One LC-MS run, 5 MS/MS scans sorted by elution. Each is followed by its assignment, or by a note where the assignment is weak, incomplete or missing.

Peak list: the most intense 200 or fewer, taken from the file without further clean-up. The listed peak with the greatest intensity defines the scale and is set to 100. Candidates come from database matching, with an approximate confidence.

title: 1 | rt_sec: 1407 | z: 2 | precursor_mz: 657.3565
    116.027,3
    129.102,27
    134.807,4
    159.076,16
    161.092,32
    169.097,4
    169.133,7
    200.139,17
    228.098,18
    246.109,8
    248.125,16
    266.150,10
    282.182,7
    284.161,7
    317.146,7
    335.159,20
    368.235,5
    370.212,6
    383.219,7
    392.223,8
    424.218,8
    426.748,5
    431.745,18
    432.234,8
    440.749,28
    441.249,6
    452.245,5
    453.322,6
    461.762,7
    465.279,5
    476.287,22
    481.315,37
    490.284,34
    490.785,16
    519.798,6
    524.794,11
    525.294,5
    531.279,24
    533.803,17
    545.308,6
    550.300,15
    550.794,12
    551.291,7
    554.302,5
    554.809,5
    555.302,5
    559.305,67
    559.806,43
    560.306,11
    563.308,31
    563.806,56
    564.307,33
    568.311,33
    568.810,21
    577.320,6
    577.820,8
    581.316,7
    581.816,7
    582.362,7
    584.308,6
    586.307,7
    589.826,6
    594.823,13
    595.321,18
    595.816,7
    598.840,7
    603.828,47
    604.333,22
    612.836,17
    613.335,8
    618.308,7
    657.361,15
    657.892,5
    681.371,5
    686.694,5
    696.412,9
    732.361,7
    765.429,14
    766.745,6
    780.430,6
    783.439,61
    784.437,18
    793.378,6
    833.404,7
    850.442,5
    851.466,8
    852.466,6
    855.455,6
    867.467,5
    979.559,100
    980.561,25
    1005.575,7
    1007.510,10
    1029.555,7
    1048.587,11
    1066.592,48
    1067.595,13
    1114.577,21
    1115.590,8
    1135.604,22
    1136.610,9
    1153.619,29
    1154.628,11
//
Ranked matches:
  KAPALTNSPVSSAA | 0.99
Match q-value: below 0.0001
Protein's organism: Ferrimicrobium acidiphilum
Peptide ends: one end was not made by the enzyme
Peak identities: 159.08 int SA | 161.09 y2 | 169.10 int AP | 200.14 b2 | 228.10 int SSA-H2O | 246.11 int SSA | 248.13 y3 | 266.15 int SPV-H2O | 282.18 int PAL | 284.16 int SPV | 317.15 y4-H2O | 335.16 y4 | 368.24 b4 | 383.22 b8-H2O^2 | 392.22 b8^2 | 431.75 b9-H2O^2 | 432.23 b9-NH3^2 | 440.75 b9^2 | 441.25 b9^2+i | 453.32 a5 | 481.32 b5 | 490.28 b10^2 | 490.79 b10^2+i | 524.79 b11-H2O^2 | 525.29 b11-H2O^2+i | 531.28 y6 | 533.80 b11^2 | 568.31 b12-H2O^2 | 568.81 b12-H2O^2+i | 577.32 b12^2 | 582.36 b6 | 584.31 int PALTNS | 603.83 b13-H2O^2 | 604.33 b13-H2O^2+i | 612.84 b13^2 | 613.34 b13^2+i | 618.31 y7 | 657.36 precursor^2 | 696.41 b7 | 732.36 y8 | 765.43 b8-H2O | 783.44 b8 | 784.44 b8+i | 833.40 y9 | 979.56 b10 | 980.56 b10+i | 1048.59 b11-H2O | 1066.59 b11 | 1067.60 b11+i | 1114.58 y12 | 1135.60 b12-H2O | 1136.61 b12-H2O+i | 1153.62 b12 | 1154.63 b12+i

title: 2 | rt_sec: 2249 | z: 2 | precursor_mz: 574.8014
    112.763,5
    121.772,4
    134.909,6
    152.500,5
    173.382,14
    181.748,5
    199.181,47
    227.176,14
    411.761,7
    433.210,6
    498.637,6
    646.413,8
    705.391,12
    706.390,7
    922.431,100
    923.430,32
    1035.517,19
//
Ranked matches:
  LLFLRQ(deam)GQ(deam)GD | 0.45
Peak identities: 199.18 a2 | 227.18 b2 | 922.43 y8 | 923.43 y8+i | 1035.52 y9

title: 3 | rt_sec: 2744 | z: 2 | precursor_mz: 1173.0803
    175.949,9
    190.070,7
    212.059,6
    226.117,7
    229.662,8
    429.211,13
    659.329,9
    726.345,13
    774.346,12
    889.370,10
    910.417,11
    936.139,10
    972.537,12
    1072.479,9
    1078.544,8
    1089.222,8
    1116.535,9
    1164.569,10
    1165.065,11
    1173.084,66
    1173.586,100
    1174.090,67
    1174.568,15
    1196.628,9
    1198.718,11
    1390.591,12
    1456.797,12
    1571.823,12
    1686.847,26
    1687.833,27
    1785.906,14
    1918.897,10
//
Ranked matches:
  NKADMVDDEELLDLVELEVR | 0.90
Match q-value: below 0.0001
Protein's organism: Ferrimicrobium acidiphilum
Peptide ends: one end was not made by the enzyme
Peak identities: 226.12 b2-NH3 | 429.21 b4 | 659.33 b6 | 774.35 b7 | 889.37 b8 | 972.54 y8 | 1164.57 precursor-NH3^2 | 1165.07 precursor-NH3^2+i | 1173.08 precursor^2 | 1173.59 precursor^2+i | 1174.09 precursor^2+2i | 1198.72 y10 | 1456.80 y12 | 1571.82 y13 | 1686.85 y14 | 1785.91 y15

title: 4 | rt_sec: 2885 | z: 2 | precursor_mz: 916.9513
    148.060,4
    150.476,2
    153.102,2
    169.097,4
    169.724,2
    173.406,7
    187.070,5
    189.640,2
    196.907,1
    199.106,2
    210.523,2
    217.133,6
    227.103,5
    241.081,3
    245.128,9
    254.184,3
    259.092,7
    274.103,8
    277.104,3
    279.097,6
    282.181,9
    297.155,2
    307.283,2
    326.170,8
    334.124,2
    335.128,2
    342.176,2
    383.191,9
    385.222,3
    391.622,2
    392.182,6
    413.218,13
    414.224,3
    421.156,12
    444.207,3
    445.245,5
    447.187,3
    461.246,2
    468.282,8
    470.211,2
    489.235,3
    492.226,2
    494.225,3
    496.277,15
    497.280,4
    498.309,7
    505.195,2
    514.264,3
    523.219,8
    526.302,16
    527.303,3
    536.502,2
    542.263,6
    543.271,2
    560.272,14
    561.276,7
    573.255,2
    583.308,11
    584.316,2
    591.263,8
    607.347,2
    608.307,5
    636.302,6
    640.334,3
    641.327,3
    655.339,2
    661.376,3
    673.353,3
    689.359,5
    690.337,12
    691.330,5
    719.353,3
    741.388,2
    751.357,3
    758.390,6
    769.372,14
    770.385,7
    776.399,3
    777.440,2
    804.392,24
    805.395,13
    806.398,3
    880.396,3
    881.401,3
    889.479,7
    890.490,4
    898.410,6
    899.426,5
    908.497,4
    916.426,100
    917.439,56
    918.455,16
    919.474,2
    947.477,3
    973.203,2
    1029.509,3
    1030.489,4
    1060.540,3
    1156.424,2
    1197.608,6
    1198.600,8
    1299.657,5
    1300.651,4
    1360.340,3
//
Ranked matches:
  YDIPFPAIPEVGISGEE | 0.99
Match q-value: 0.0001
Protein's organism: Ferrimicrobium acidiphilum
Peptide ends: one end was not made by the enzyme
Peak identities: 148.06 y1 | 259.09 y2-H2O | 274.10 int SGE | 277.10 y2 | 279.10 b2 | 282.18 int PAI | 326.17 int DIP | 334.12 y3 | 383.19 int PEVG | 392.18 b3 | 413.22 int PFPA | 414.22 int PFPA+i | 421.16 y4 | 489.24 b4 | 496.28 int PEVGI | 497.28 int PEVGI+i | 526.30 int PFPAI | 527.30 int PFPAI+i | 573.26 y6-H2O | 583.31 int PEVGIS | 584.32 int PEVGIS+i | 591.26 y6 | 607.35 int PAIPEV | 608.31 a5 | 636.30 b5 | 690.34 y7 | 776.40 a7 | 804.39 b7 | 805.40 b7+i | 806.40 b7+2i | 898.41 y9-H2O | 1029.51 y10 | 1197.61 y12 | 1299.66 b12 | 1300.65 b12+i

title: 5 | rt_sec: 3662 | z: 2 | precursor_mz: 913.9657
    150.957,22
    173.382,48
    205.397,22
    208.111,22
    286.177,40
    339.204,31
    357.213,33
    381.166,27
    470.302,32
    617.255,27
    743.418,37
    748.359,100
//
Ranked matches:
  SVVALLSDFFPMTTGEL | 0.90
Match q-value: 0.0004
Protein's organism: Ferrimicrobium acidiphilum
Peptide ends: one end was not made by the enzyme
Peak identities: 286.18 b3 | 339.20 b4-H2O | 357.21 b4 | 470.30 b5 | 748.36 y7

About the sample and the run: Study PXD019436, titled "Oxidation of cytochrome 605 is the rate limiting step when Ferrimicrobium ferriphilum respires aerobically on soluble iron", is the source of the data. The sample analysed here came from Ferrimicrobium acidiphilum DSM 19497. Recorded for this sample: strain: DSM 19497; material: cells. For digestion, trypsin was used. The mass spectrometer used was Orbitrap Fusion, with HCD as the fragmentation method.